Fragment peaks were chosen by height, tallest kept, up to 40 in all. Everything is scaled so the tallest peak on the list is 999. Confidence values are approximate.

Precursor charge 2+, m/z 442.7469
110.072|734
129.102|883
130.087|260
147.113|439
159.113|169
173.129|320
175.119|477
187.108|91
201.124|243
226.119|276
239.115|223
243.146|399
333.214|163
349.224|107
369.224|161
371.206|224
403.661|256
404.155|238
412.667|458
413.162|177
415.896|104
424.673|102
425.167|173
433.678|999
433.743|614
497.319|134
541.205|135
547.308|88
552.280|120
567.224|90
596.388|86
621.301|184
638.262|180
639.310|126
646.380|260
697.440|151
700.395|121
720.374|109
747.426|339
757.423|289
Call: HTVVDSVK (high, 99%)
Calculated monoisotopic mass: 883.4763 Da
Mass error: +3.3 ppm
Bonds covered: 6 of 7
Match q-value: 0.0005
Protein: HTH cro/C1-type domain-containing protein (MMP1210, Q6LXY4)
Residues: 134-141
Precursor neutral mass: 883.479 Da
Cleavage: one end was not made by the enzyme
Order not shown by the fragments: V4-D5
Ions assigned: 147.113 is y1, 333.214 is y3, 547.308 is y5, 646.380 is y6, 747.426 is y7, 239.115 is b2, 552.280 is b5, 639.310 is b6, 129.102 is y1-H2O, 130.087 is y1-NH3, 621.301 is b6-H2O, 720.374 is b7-H2O, 433.743 is prec-H2O^2+, 110.072 is immonium H

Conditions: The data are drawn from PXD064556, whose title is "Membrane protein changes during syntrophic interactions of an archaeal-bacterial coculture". Species in the dataset: Nitratidesulfovibrio vulgaris str. Hildenborough and Methanococcus maripaludis S2. Sample details: treatment: monoculture; material: whole cells; medium: CCMA medium, anaerobic, 37 °C; time: stationary phase. Peptides were produced with trypsin as the protease. The mass spectrometer used was Orbitrap Exploris 480, with HCD as the fragmentation method.